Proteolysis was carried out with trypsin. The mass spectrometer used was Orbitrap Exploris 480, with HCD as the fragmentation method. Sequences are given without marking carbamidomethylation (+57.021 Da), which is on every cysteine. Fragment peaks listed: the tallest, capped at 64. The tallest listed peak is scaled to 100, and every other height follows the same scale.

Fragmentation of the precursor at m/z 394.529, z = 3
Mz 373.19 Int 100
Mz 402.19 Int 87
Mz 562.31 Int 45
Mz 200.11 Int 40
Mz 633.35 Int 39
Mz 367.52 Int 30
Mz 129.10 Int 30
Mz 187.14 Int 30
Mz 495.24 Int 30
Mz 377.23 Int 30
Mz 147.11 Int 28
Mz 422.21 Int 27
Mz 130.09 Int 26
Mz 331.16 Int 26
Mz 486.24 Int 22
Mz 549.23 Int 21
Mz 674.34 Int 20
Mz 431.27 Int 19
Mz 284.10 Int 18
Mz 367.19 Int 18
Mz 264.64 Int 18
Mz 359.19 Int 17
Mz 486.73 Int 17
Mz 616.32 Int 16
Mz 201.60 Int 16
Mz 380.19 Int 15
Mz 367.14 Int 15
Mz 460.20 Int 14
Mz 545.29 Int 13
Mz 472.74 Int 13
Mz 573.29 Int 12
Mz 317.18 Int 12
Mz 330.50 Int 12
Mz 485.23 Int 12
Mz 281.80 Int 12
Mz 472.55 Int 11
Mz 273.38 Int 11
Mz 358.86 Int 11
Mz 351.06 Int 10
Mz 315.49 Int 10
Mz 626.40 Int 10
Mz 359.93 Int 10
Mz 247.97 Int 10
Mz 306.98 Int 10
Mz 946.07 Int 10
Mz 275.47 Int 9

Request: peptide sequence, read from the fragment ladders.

The precursor at m/z 394.529, charge 3+, has a neutral mass of 1180.565 Da.

Series: y; read from: C-terminus; start: water plus a proton (19.018):
y1 147.11: +128.09 = K
y3 431.27: +284.16 = tentatively Q + R, order unknown
y4 562.31: +131.04 = M
y5 633.35: +71.04 = A
The last y ion falls 548.22 short of MH+, which corresponds to an unassigned stretch

We read the b series from the N-terminus, starting from a proton (1.007):
b? 200.11: +199.10 = tentatively A + Q, order unknown
b? 331.16: +131.05 = M
b? 402.19: +71.03 = A
b? 549.23: +147.04 = M(+15.99)

Partial sequence: [199.10 Da]MAM[Oxidation]AM[284.16 Da]K.

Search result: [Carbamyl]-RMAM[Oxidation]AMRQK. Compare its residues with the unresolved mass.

The gap of 199.10 is [Carbamyl]-R, calculated 199.107.
The gap of 284.16 is RQ, calculated 284.160.
Whole peptide: calculated 1180.563 Da, measured 1180.565.

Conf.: good
Assigned peaks:
mz,ion
129.10,y1-H2O
130.09,y1-NH3
147.11,y1
200.11,b1
201.60,b3++
317.18,y5++
331.16,b2
373.19,parent-CH4SO+++
402.19,b3
431.27,y3
485.23,b4-CH4SO
545.29,y4-NH3
549.23,b4
562.31,y4
616.32,y5-NH3
633.35,y5